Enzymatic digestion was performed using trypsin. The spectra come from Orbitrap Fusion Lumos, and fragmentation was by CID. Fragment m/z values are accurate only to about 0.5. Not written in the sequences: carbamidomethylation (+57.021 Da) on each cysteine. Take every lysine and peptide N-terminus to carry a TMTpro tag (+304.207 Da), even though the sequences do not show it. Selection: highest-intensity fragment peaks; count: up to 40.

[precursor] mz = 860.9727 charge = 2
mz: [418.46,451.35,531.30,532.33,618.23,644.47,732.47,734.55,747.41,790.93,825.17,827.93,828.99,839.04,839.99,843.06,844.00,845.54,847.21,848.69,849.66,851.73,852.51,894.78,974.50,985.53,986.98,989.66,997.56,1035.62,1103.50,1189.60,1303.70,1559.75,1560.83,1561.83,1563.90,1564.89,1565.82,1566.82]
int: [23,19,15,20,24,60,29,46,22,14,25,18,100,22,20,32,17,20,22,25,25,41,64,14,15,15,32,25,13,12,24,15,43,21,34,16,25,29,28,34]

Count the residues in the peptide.
13 residues.

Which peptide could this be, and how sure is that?
LNAEIEELTASAR, probability 99%

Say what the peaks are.
418.46: b1 | 532.33: b2 | 618.23: y6 | 732.47: b4 | 747.41: y7 | 845.54: b5 | 851.73: parent-H2O^2+ | 974.50: b6 | 989.66: y9 | 1103.50: b7 | 1189.60: y11 | 1303.70: y12

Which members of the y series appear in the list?
y6, y7, y9, y11 and y12.

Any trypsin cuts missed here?
Count: 0.

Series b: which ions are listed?
b1, b2, b4, b5, b6 and b7.

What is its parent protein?
PRELI domain containing protein 3B (PRELID3B, Q9Y3B1), residues 167 to 179.